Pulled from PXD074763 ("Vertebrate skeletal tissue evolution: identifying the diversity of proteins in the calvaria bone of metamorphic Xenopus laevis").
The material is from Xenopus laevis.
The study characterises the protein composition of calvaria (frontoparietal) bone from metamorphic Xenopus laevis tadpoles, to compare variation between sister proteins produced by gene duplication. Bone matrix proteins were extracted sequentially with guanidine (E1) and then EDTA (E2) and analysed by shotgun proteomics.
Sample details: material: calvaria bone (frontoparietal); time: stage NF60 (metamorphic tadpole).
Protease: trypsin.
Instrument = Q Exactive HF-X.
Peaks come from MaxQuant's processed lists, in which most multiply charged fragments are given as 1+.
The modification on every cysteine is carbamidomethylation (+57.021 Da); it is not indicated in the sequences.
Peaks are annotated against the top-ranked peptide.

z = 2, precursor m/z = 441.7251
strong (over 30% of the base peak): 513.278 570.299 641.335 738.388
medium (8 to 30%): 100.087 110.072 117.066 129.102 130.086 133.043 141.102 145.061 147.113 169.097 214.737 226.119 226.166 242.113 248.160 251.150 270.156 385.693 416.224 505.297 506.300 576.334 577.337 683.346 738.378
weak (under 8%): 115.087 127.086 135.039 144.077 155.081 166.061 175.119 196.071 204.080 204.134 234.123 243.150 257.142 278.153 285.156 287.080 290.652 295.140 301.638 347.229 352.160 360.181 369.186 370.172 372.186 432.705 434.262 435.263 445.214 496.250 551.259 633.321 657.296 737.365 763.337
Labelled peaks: 175.119: y1 +R, 416.224: y4 +SGP, 513.278: y5 +P, 257.142: y5^2, 570.299: y6 +G, 641.335: y7 +A, 738.388: y8 +P, 145.061: b2 +SG, 242.113: b3 +P, 370.172: b5 +AG, 496.250: y5-NH3, 295.140: b4-H2O, 352.160: b5-H2O, 117.066: a2, 127.086: int. GP-CO, 141.102: int. PA-CO, 155.081: int. GP, 169.097: int. PA, 226.119: int. GPA
Candidate peptides: {"SGPAGPSGPR": "99%"}
Modified residues: none
Precursor mass error: +0.1 ppm
Explained intensity: 52%
Cleavages seen: 6 of 9
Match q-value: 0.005
Protein match: Collagen type I alpha 2 L homeolog isoform X1 (col1a2.L, A0A1L8FVR5)
Protein positions: 472-481
Organism: Xenopus laevis